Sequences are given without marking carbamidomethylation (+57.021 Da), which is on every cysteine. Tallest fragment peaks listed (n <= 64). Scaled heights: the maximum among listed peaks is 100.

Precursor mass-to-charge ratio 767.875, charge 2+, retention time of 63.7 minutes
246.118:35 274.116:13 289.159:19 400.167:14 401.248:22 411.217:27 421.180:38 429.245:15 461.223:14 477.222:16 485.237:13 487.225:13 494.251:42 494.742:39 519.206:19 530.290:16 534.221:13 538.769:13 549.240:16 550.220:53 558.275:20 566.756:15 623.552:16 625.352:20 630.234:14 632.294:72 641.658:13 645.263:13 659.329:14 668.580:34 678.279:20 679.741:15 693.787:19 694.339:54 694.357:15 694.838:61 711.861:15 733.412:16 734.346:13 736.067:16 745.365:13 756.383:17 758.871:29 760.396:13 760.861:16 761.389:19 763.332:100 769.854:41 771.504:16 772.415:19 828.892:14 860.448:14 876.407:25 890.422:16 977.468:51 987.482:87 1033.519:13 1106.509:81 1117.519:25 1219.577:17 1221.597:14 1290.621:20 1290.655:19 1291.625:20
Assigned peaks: y2 +NR = 289.159 | y4 +DD = 519.206 | y5 +L = 632.294 | y6 +M = 763.332 | y7 +L = 876.407 | y8 +T = 977.468 | y9 +E = 1106.509 | y10 +L = 1219.577 | y11 +A = 1290.621 | y12^2 +P = 694.339 | b4 = 429.245 | b6 +ET = 659.329 | b7 +L = 772.415 | a4 = 401.248 | p-H2O^2 = 758.871 | internal-PALE = 411.217 | internal-PALETL = 625.352 | y12^2 isotope = 694.838 | y11 isotope = 1291.625
Putative peptide: FPALETLMLDDNR
Estimated confidence: secure, 99%
Other possibilities: n/a
Modified residues: none; Elemental formula: C67H107N17O22S; Theoretical neutral mass: 1533.7497 Da; Intensity explained: 42%; Cleavages seen: 10 of 12; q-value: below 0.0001; Observed mass: 1533.735 Da
Probably co-isolated: SWFEPLVEDMQR, 2+, precursor 768.86. Ions: b2 = 274.116 | b3 = 421.180 | y4 = 549.240 | b4 = 550.220 | y5 = 678.279 | y8 = 987.482

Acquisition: The study asks how antifreeze protein III (AFP III) protects cynomolgus macaque sperm during cryopreservation. Sperm proteomes of three groups were compared: fresh sperm, sperm frozen-thawed without AFP III, and sperm frozen-thawed with 0.1 µg/ml AFP III. Recorded for this sample: organism: Macaca fascicularis; material: sperm. Proteolysis: trypsin. The experiment used timsTOF Pro as its mass spectrometer.